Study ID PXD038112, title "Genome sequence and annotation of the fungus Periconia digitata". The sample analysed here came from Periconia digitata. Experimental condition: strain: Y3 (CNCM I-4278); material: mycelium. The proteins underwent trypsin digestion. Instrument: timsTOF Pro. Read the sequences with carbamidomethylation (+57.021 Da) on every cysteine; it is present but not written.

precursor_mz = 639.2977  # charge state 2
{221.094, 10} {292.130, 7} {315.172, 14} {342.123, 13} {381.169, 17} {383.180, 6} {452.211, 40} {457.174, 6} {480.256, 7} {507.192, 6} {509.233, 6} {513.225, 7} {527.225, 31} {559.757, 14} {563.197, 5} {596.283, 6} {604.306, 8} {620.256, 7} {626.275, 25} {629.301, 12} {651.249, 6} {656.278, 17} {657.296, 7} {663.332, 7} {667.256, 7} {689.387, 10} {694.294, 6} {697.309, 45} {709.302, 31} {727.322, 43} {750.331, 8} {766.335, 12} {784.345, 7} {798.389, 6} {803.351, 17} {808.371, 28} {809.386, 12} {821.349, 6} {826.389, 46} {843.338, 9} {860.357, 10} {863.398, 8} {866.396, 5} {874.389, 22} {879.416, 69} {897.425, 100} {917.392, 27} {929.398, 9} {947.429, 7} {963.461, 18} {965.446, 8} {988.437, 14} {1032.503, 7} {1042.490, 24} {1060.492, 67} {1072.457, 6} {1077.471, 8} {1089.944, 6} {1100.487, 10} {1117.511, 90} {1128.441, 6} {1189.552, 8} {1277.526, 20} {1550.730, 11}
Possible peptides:
#1 SINPDEAVAYGAA (0.99)
Elemental formula: C55H84N14O21
Calculated monoisotopic mass: 1276.5935 Da
Mass error: -9.9 ppm
Intensity explained: 54%
Backbone bonds with an ion: 8 of 12
Stretches of unproven order: S1-I2, N3-P4, D5-E6
Fragment assignments:
{221.094, 10}[?] {292.130, 7}[AYG internal] {315.172, 14}[?] {342.123, 13}[?] {381.169, 17}[y4] {383.180, 6}[?] {452.211, 40}[y5] {457.174, 6}[?] {480.256, 7}[?] {507.192, 6}[?] {509.233, 6}[b5-H2O] {513.225, 7}[?] {527.225, 31}[?] {559.757, 14}[?] {563.197, 5}[?] {596.283, 6}[?] {604.306, 8}[?] {620.256, 7}[?] {626.275, 25}[?] {629.301, 12}[?] {651.249, 6}[?] {656.278, 17}[b6] {657.296, 7}[?] {663.332, 7}[?] {667.256, 7}[?] {689.387, 10}[?] {694.294, 6}[?] {697.309, 45}[?] {709.302, 31}[b7-H2O] {727.322, 43}[b7] {750.331, 8}[?] {766.335, 12}[?] {784.345, 7}[?] {798.389, 6}[?] {803.351, 17}[?] {808.371, 28}[b8-H2O] {809.386, 12}[?] {821.349, 6}[?] {826.389, 46}[b8] {843.338, 9}[?] {860.357, 10}[?] {863.398, 8}[?] {866.396, 5}[y9] {874.389, 22}[?] {879.416, 69}[b9-H2O] {897.425, 100}[b9] {917.392, 27}[?] {929.398, 9}[?] {947.429, 7}[?] {963.461, 18}[?] {965.446, 8}[?] {988.437, 14}[?] {1032.503, 7}[?] {1042.490, 24}[b10-H2O] {1060.492, 67}[b10] {1072.457, 6}[?] {1077.471, 8}[y11] {1089.944, 6}[?] {1100.487, 10}[b11-NH3] {1117.511, 90}[b11] {1128.441, 6}[?] {1189.552, 8}[?] {1277.526, 20}[?] {1550.730, 11}[?]